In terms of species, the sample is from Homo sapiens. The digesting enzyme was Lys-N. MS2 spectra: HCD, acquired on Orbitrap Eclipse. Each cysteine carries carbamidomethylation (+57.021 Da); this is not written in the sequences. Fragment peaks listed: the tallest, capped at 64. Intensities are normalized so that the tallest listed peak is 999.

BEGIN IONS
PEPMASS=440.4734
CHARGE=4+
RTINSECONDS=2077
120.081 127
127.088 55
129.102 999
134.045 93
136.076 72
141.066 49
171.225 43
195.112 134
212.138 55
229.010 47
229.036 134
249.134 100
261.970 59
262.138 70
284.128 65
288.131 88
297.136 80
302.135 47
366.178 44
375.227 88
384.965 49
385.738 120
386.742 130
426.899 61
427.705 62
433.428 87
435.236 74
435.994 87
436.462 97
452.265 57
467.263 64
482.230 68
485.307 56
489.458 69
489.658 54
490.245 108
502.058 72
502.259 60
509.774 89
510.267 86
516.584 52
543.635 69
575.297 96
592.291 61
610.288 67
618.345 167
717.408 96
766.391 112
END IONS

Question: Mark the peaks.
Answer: y1 +D at 134.045, y2 +K at 262.138, y3 +L at 375.227, y4 +D at 490.245, y5 +K at 618.345, y6 +V at 717.408, y8(2+) +SV at 452.265, y9(2+) +D at 509.774, y10(2+) +M at 575.297, b4 at 482.230, b5 +Q at 610.288, b2-17 at 249.134, b5-18 at 592.291, b5-17(2+) at 297.136, internal DSV at 302.135, internal KDLK at 485.307

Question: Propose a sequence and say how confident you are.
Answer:
* KHESQMDSVVKDLKD	99%

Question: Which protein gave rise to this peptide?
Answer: Receptor expression-enhancing protein 5 (REEP5, Q00765), residues 147 to 161.